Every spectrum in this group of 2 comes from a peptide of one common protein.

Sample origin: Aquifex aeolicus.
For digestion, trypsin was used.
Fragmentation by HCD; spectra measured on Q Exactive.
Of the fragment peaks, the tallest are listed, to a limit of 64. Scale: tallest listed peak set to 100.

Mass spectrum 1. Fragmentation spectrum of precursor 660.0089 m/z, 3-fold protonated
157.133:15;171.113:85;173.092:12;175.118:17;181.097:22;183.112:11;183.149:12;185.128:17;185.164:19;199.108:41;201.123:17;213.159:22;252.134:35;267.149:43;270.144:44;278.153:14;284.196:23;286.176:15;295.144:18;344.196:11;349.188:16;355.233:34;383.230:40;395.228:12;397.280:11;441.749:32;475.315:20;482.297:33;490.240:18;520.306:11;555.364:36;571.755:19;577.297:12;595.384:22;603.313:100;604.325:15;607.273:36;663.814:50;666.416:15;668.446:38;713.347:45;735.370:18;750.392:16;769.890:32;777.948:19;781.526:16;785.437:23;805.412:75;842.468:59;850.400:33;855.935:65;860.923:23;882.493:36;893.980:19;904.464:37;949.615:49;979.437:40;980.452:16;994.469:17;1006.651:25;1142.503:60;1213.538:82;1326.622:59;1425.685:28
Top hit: GLPTAIVLAYEDKEEAMK - 99%
Assignments: internal-AI-CO = 157.133 | b2 = 171.113 | internal-TA = 173.092 | internal-PT-H2O = 181.097 | internal-AI = 185.128 | internal-IV-CO = 185.164 | internal-PT = 199.108 | internal-IV = 213.159 | internal-PTA-H2O = 252.134 | internal-PTA = 270.144 | y2 = 278.153 | internal-AIV = 284.196 | internal-TAI = 286.176 | y3 = 349.188 | internal-LPTA = 383.230 | internal-AIVL = 397.280 | internal-PTAIV = 482.297 | y9++ = 571.755 | internal-PTAIVL = 595.384 | y16+++ = 603.313 | y5 = 607.273 | y11++ = 663.814 | y12++ = 713.347 | y6 = 735.370 | y13++ = 769.890 | y14++ = 805.412 | y7 = 850.400 | y15++ = 855.935 | y16++ = 904.464 | y8 = 979.437 | y9 = 1142.503 | y10 = 1213.538 | y11 = 1326.622 | y12 = 1425.685
Another precursor seems to contribute: RGFEIFNETPPEVIAEK/3 at m/z 659.34, with b4 = 490.240 | b6 = 750.392 | y7 = 785.437 | y8 = 882.493

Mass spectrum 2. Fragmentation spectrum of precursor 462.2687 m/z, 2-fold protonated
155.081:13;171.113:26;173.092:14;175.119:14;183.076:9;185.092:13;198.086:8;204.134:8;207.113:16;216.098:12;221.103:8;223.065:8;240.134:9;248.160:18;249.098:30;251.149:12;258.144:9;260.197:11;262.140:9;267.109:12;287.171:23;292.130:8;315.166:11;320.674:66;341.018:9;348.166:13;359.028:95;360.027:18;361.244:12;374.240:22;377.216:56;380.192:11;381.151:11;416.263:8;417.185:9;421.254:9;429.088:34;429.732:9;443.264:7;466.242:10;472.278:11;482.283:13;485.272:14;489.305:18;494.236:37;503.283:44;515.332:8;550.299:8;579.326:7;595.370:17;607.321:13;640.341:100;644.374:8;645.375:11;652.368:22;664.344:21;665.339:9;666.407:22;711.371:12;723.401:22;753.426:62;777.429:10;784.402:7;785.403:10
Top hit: GIIHENLK - 99%
Assignments: b2 = 171.113 | y2 = 260.197 | y5++ = 320.674 | y3 = 374.240 | y6++ = 377.216 | internal-IHE = 380.192 | internal-HEN = 381.151 | b4 = 421.254 | y4-H2O = 485.272 | internal-IHEN = 494.236 | y4 = 503.283 | b5 = 550.299 | y5 = 640.341 | b6 = 664.344 | y6 = 753.426 | b7 = 777.429
Another precursor seems to contribute: GSIAIAHVR/2 at m/z 462.27, with y1 = 175.119 | b3 = 258.144 | y4 = 482.283 | y5 = 595.370 | y6 = 666.407

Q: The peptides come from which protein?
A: Glycerol-3-phosphate dehydrogenase [NAD(P)+] (gpsA, O67555).

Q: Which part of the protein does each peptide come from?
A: GIIHENLK (100-107), GLPTAIVLAYEDKEEAMK (137-154).

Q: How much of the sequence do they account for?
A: covered=26; length=324 residues; coverage=8%